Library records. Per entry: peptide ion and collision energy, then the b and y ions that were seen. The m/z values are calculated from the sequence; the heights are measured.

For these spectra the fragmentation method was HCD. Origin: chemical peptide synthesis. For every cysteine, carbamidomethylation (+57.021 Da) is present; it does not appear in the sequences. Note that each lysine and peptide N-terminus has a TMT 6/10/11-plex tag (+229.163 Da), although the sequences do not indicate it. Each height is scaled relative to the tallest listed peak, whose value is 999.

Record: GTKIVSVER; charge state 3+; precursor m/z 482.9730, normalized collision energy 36
```text
175.119/999 [y1]
287.192/60 [b1]
304.162/50 [y2]
373.252/250 [b3²⁺]
388.239/30 [b2]
403.230/50 [y3]
429.794/420 [b4²⁺]
479.328/569 [b5²⁺]
490.262/170 [y4]
522.845/989 [b6²⁺]
530.340/50 [y7²⁺]
572.379/360 [b7²⁺]
580.864/70 [y8²⁺]
589.330/170 [y5]
636.900/609 [b8²⁺]
702.414/120 [y6]
745.497/40 [b3]
```

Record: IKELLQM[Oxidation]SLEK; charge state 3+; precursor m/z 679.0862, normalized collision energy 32
```text
343.254/166 [b1]
376.276/333 [y1]
415.281/166 [b3²⁺]
471.823/500 [b4²⁺]
505.318/500 [y2]
528.365/666 [b5²⁺]
592.394/999 [b6²⁺]
618.402/333 [y3]
665.912/333 [b7²⁺]
705.434/500 [y4]
709.428/166 [b8²⁺]
852.470/166 [y5]
```

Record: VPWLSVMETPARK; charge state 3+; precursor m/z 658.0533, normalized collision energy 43
```text
329.239/999 [b1]
350.737/70 [y4²⁺]
376.276/350 [y1]
401.261/260 [y5²⁺]
465.782/10 [y6²⁺]
531.302/50 [y7²⁺]
580.837/30 [y8²⁺]
612.371/170 [b3]
624.353/100 [y9²⁺]
680.895/120 [y10²⁺]
700.467/110 [y4]
725.455/60 [b4]
773.934/110 [y11²⁺]
801.514/100 [y5]
812.487/110 [b5]
822.461/270 [y12²⁺]
911.555/40 [b6]
930.557/70 [y6]
1042.596/10 [b7]
1061.598/110 [y7]
1160.666/70 [y8]
1171.638/20 [b8]
1247.698/120 [y9]
1360.782/80 [y10]
1546.861/10 [y11]
```

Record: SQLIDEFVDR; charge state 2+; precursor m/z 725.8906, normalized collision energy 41
```text
175.119/999 [y1]
290.146/90 [y2]
317.202/250 [b1]
389.214/50 [y3]
445.261/480 [b2]
536.283/220 [y4]
558.345/450 [b3]
665.325/480 [y5]
671.429/150 [b4]
780.352/70 [y6]
786.456/509 [b5]
893.436/60 [y7]
915.498/270 [b6]
1006.520/50 [y8]
1062.567/50 [b7]
1134.579/20 [y9]
1276.662/40 [b9]
```